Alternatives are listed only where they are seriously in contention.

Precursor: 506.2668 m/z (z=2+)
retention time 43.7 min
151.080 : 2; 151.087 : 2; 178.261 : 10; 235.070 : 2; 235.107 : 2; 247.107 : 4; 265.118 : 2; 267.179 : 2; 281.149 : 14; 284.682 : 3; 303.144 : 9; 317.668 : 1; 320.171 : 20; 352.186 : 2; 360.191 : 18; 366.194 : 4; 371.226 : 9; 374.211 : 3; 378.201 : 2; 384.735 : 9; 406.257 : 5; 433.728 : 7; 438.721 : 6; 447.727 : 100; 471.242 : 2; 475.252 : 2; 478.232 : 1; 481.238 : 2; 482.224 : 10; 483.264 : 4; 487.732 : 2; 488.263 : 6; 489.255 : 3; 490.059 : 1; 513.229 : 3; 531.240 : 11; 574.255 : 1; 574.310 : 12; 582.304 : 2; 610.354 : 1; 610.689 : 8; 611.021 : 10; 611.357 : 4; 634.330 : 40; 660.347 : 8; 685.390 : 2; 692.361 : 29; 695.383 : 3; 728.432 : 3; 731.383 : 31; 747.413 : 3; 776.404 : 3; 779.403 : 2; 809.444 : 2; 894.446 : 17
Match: YRPGSVAYV, probability 99%
PTMs: none; Backbone bonds with an ion: 4 of 8; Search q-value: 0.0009; Species: Homo sapiens; Precursor neutral mass: 1010.519 Da
Peaks accounted for: b8++ (447.727), b7 (731.383), y7 (692.361), b2 (320.171), b8 (894.446), y2 (281.149), b2-NH3 (303.144), b6 (660.347), b8-H2O++ (438.721), b7++ (366.194), y3 (352.186), AY internal (235.107)

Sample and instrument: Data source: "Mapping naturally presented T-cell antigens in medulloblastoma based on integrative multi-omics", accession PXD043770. Sample: Homo sapiens. The sample: material: brain tumor tissue; clinical group: medulloblastoma; extract: HLA class I immunoprecipitation (W6/32). No enzymatic digestion preceded the measurement of these peptides. Fragment spectra were generated by CID and measured on Orbitrap Fusion Lumos.